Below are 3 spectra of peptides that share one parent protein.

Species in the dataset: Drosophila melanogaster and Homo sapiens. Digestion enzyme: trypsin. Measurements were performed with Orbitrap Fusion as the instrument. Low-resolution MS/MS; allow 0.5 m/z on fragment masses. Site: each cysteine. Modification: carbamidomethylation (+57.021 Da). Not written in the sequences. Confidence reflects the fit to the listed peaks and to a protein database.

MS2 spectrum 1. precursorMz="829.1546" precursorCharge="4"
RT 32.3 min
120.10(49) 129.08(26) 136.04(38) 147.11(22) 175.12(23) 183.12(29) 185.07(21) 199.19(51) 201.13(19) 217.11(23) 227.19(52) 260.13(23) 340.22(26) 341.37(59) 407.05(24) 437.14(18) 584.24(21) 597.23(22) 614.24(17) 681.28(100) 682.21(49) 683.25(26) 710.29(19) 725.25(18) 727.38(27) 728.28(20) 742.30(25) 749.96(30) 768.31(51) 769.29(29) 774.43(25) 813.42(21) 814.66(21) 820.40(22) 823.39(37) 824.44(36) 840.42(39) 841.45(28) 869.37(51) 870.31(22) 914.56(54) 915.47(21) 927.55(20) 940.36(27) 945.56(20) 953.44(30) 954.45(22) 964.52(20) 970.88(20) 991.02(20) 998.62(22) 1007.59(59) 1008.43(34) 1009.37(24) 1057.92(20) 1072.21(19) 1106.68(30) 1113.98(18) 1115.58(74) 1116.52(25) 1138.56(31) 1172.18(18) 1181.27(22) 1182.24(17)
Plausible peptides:
* LLLANADIIM[Oxidation]SESVAEEHEEYATSPFYVR (confidence 99%)
Fragment assignments:
175.12 y1
437.14 y3
584.24 y4
681.28 y5
341.37 y5++
768.31 y6
869.37 y7
940.36 y8
749.96 y12++
914.56 y15++
1007.59 y17++
1072.21 y18++
1115.58 y19++
227.19 b2
340.22 b3
199.19 a2
120.10 immonium F
136.04 immonium Y
682.21 y5 isotope
769.29 y6 isotope
870.31 y7 isotope

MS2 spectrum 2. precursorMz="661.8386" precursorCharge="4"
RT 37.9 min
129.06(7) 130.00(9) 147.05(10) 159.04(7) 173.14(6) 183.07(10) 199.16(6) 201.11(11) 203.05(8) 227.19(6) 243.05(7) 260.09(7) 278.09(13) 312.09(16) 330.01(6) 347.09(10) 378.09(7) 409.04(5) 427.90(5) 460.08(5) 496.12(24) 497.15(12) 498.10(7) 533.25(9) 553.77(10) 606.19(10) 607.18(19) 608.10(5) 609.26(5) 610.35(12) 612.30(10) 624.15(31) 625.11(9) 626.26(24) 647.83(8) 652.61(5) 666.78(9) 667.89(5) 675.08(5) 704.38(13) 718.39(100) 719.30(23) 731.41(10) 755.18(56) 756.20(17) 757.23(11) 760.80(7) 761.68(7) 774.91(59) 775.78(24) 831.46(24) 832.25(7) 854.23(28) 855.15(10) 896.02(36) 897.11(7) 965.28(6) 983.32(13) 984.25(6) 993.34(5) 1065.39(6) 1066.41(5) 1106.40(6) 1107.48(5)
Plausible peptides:
* ISEPMKLEHWALLLEVMQSMMK (confidence 99%)
Fragment assignments:
147.05 y1
278.09 y2
409.04 y3
496.12 y4
624.15 y5
755.18 y6
378.09 y6++
854.23 y7
983.32 y8
201.11 b2
330.01 b3
1065.39 b9
533.25 b9++
626.26 b10++
718.39 b12++
774.91 b13++
831.46 b14++
896.02 b15++
129.06 y1-H2O
130.00 y1-NH3
260.09 y2-H2O
606.19 y5-H2O
607.18 y5-NH3
965.28 y8-H2O
183.07 b2-H2O
312.09 b3-H2O
159.04 immonium W
608.10 y5-NH3 isotope
625.11 y5 isotope
756.20 y6 isotope
855.15 y7 isotope
984.25 y8 isotope
1066.41 b9 isotope

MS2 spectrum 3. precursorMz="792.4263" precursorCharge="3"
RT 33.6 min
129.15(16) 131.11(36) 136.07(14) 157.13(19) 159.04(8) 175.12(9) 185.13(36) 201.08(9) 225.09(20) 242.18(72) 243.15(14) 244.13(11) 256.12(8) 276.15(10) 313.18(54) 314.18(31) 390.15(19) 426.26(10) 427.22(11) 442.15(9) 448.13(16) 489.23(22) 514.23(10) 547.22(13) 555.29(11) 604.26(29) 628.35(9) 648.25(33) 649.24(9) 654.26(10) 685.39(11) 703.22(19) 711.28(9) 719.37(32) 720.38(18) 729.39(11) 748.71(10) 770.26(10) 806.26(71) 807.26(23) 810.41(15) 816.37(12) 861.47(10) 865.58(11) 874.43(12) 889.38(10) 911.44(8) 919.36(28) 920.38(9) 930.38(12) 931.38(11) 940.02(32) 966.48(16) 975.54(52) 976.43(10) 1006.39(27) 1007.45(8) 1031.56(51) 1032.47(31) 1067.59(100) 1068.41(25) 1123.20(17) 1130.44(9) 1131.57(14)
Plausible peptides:
* LQALAMQFVDKVTNLVDVNEK (confidence 99%)
Fragment assignments:
276.15 y2
390.15 y3
489.23 y4
604.26 y5
703.22 y6
816.37 y7
930.38 y8
1031.56 y9
1130.44 y10
810.41 y14++
874.43 y15++
940.02 y16++
975.54 y17++
1067.59 y19++
1131.57 y20++
242.18 b2
313.18 b3
426.26 b4
628.35 b6
865.58 y15-H2O++
225.09 b2-NH3
1032.47 y9 isotope

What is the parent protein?
Eukaryotic translation initiation factor 3 subunit C (eIF3c, A1ZAX1, Drosophila melanogaster).

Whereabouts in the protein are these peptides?
ISEPMKLEHWALLLEVMQSMMK (368-389), LLLANADIIMSESVAEEHEEYATSPFYVR (390-418), LQALAMQFVDKVTNLVDVNEK (818-838).

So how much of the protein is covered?
Coverage = 72/910 residues = 8%.